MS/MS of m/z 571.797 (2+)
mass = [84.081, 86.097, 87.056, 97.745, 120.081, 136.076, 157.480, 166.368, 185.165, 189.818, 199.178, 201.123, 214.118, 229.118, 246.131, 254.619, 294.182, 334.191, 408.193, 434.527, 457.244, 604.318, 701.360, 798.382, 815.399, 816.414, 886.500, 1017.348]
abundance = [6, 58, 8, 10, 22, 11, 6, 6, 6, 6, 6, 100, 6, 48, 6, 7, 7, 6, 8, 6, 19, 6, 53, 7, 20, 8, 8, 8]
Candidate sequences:
- DLVNPFYFK [confident, 99%]
PTMs: none
Molecular formula: C57H79N11O14
Calculated mass: 1141.5808 Da
Explained intensity: 81%
Bond coverage: 6 of 8
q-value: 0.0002
Protein: Type II toxin-antitoxin system RelE/ParE family toxin (Fjoh_2527, A5FGX0)
Location: 33-41
Species: Flavobacterium johnsoniae
Measured neutral mass: 1141.579 Da
Matched peaks: 84.081 = imm K-NH3, 86.097 = imm L/I, 87.056 = imm N, 120.081 = imm F, 136.076 = imm Y, 201.123 = a2, 214.118 = int. VN, 229.118 = b2, 294.182 = y2, 408.193 = int. PFY, 457.244 = y3, 604.318 = y4, 701.360 = y5, 798.382 = y6-NH3, 815.399 = y6

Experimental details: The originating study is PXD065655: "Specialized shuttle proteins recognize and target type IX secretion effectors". organism=Flavobacterium johnsoniae. Experimental condition: strain: CJ1827 (streptomycin-resistant derivative of ATCC 17061); material: cell lysate; medium: Casitone Yeast Extract (CYE); extract: anti-GFP co-immunoprecipitation after DSSO cross-linking. Proteins were proteolysed with trypsin. Data acquired on Q Exactive Plus. Note that fragments of known charge are reported as if singly charged.